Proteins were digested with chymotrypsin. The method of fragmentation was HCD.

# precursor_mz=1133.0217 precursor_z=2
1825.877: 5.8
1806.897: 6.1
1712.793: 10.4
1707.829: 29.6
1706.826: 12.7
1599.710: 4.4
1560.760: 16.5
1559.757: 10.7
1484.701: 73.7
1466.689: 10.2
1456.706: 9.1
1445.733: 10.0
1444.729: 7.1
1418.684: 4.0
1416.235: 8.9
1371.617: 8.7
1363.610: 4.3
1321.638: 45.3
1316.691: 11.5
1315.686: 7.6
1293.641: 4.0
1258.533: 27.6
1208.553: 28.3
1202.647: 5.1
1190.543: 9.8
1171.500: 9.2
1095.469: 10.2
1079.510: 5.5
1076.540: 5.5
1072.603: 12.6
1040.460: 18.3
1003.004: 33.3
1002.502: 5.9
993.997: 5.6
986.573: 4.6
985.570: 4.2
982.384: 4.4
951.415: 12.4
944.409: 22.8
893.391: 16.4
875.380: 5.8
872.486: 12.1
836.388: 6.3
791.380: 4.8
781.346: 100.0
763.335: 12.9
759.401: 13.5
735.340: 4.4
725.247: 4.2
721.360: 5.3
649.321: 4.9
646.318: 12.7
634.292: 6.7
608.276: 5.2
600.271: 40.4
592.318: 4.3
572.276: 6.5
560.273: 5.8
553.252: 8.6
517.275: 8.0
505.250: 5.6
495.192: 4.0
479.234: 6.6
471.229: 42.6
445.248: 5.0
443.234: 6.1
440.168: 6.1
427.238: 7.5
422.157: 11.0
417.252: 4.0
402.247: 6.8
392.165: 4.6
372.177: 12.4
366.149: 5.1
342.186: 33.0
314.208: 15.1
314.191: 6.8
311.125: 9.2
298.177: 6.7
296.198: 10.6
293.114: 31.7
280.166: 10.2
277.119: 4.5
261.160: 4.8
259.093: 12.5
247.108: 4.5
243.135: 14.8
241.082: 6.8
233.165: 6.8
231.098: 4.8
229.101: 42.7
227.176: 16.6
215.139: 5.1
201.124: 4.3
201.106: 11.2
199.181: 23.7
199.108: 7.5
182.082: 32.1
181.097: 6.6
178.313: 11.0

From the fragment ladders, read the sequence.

The precursor sits at m/z 1133.0217 with charge 2+, so the neutral mass is 2264.029 Da.

y ions read from the C-terminal end; the starting point is water plus a proton (19.018):
y1 182.082: +163.064 = Y
y2 311.125: +129.043 = E
y3 440.168: +129.043 = E
y4 553.252: +113.084 = L/I
y6 781.346: +228.094 = possibly D + L/I, or E + V, or M + P, or N + N
y7 944.409: +163.063 = Y
Between the last y ion and the whole peptide (MH+): 1320.63 = a stretch of undetermined residues

The b series goes from the N-terminus, and its starting value is a proton (1.007):
b2 227.176: +226.169 = tentatively L/I + L/I
b3 314.208: +87.032 = S
b4 445.248: +131.040 = M
b5 592.318: +147.070 = F
b6 721.360: +129.042 = E
b7 836.388: +115.028 = D
b8 951.415: +115.027 = D
b9 1079.510: +128.095 = K
b10 1208.553: +129.043 = E
b11 1321.638: +113.085 = L/I
b12 1484.701: +163.063 = Y
b14 1712.793: +228.092 = possibly D + L/I, or E + V, or M + P, or N + N
b15 1825.877: +113.084 = L/I
Last b -> MH+ - H2O (whole peptide): 421.15 = a stretch of undetermined residues

The steps fix [226.169]SMFEDDKELY[228.092]LEEY, where a mass stands for residues that they leave open. I and L are not distinguished.

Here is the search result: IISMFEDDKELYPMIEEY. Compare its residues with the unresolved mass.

226.169 Da is II, whose residues add up to 226.168.
228.092 Da is PM, whose residues add up to 228.093.
The whole peptide comes to 2264.027 Da, against 2264.029 measured.

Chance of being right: 99%
Peak identities: 182.082 (y1), 199.181 (a2), 201.106 (int. PM-CO), 201.124 (int. IS), 215.139 (int. EL-CO), 227.176 (b2), 229.101 (int. PM), 231.098 (int. EE-CO), 241.082 (int. EE-H2O), 243.135 (int. EL), 259.093 (int. EE), 277.119 (int. FE), 293.114 (y2-H2O), 296.198 (b3-H2O), 311.125 (y2), 314.208 (b3), 342.186 (int. PMI), 366.149 (int. SMF), 372.177 (int. IEE), 392.165 (int. YPM), 417.252 (a4), 422.157 (y3-H2O), 427.238 (b4-H2O), 440.168 (y3), 445.248 (b4), 471.229 (int. PMIE), 479.234 (int. ISMF), 495.192 (int. SMFE), 505.250 (int. LYPM), 553.252 (y4), 592.318 (b5), 600.271 (int. PMIEE), 721.360 (b6), 763.335 (y6-H2O), 781.346 (y6), 791.380 (b13++), 836.388 (b7), 944.409 (y7), 951.415 (b8), 1079.510 (b9), 1190.543 (b10-H2O), 1208.553 (b10), 1293.641 (a11), 1321.638 (b11), 1456.706 (a12), 1466.689 (b12-H2O), 1484.701 (b12), 1712.793 (b14), 1825.877 (b15)